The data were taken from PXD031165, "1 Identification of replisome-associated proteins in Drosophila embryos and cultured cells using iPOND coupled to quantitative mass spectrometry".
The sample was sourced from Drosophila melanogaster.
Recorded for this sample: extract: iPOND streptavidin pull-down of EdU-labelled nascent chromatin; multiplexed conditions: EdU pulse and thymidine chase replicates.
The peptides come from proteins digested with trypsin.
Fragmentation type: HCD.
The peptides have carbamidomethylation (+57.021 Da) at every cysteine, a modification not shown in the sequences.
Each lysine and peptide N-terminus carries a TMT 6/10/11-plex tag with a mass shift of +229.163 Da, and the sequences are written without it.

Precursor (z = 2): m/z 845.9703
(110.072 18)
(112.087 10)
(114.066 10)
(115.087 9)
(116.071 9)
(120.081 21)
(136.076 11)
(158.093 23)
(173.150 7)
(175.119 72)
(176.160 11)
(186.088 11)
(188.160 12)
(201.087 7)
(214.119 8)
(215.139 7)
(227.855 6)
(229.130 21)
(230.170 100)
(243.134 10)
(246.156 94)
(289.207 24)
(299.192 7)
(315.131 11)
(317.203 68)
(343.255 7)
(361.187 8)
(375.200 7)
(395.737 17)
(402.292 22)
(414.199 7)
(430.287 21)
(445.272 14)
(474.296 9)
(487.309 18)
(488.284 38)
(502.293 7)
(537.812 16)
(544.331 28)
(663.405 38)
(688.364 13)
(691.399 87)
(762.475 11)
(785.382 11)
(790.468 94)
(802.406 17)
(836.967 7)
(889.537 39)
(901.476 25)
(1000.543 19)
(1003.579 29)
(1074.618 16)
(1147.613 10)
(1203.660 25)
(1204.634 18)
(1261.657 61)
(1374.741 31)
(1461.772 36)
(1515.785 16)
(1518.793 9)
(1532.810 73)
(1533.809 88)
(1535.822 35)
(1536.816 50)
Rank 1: SLGGFVVNAELEAR (99%)
Modifications: only the fixed ones | Precursor mass error: +0.5 ppm | Cleavages seen: 13 of 13 | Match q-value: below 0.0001 | Measured neutral mass: 1689.926 Da | Order not shown by the fragments: none
Fragment ions: y1 +R at 175.119; y2 +A at 246.156; y3 +E at 375.200; y4 +L at 488.284; y6 +AE at 688.364; y7 +N at 802.406; y8 +V at 901.476; y9 +V at 1000.543; y10 +F at 1147.613; y11 +G at 1204.634; y12 +G at 1261.657; y13 +L at 1374.741; b1 +S at 317.203; b2 +L at 430.287; b3 +G at 487.309; b4 +G at 544.331; b5 +F at 691.399; b6 +V at 790.468; b7 +V at 889.537; b8 +N at 1003.579; b9 +A at 1074.618; b10 +E at 1203.660; y1-NH3 at 158.093; y2-NH3 at 229.130; y7-NH3 at 785.382; a1 at 289.207; a2 at 402.292; a5 at 663.405; a6 at 762.475; parent-H2O(2+) at 836.967; internal-NA at 186.088; internal-AE at 201.087; internal-VN at 214.119; internal-EL-CO at 215.139; internal-EL at 243.134; internal-NAE at 315.131; internal-GGFV at 361.187; internal-VNAE at 414.199; imm. R-NH3 at 112.087; imm. F at 120.081; whole tag at 230.170